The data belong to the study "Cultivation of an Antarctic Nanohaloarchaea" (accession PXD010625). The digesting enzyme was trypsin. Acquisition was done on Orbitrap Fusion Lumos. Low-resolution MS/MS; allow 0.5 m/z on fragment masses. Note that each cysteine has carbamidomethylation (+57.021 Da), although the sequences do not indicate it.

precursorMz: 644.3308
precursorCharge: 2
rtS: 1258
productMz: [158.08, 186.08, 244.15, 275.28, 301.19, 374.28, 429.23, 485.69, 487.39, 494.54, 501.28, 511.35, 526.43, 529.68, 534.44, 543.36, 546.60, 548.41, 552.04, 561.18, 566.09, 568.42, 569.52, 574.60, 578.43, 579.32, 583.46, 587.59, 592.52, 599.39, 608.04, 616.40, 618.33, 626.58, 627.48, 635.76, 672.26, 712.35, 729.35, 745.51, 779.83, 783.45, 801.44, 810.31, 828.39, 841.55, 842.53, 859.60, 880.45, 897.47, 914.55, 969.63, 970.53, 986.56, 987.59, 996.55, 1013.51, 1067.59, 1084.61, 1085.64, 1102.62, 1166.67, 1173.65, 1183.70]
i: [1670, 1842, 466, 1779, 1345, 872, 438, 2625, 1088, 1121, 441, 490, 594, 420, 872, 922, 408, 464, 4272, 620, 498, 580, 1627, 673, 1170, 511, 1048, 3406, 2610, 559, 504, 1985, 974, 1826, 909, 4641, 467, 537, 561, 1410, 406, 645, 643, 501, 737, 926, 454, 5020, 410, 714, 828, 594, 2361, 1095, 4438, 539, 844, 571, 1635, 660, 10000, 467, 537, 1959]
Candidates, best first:
* NADQNEELVKK (fair, 80%)
* NADQNEEIVKK (speculative, 20%)
I/L variants: identical fragment masses.
Labelled peaks for the first candidate:
* 158.08 = a2
* 186.08 = b2
* 275.28 = y2
* 301.19 = b3
* 374.28 = y3
* 429.23 = b4
* 487.39 = y4
* 494.54 = y8++
* 552.04 = y9++
* 578.43 = y10-H2O++
* 587.59 = y10++
* 599.39 = y5-NH3
* 616.40 = y5
* 635.76 = prec-H2O++
* 672.26 = b6
* 745.51 = y6
* 783.45 = b7-H2O
* 801.44 = b7
* 841.55 = y7-H2O
* 859.60 = y7
* 897.47 = b8-NH3
* 914.55 = b8
* 969.63 = y8-H2O
* 970.53 = y8-NH3
* 987.59 = y8
* 996.55 = b9-NH3
* 1013.51 = b9
* 1084.61 = y9-H2O
* 1102.62 = y9
* 1173.65 = y10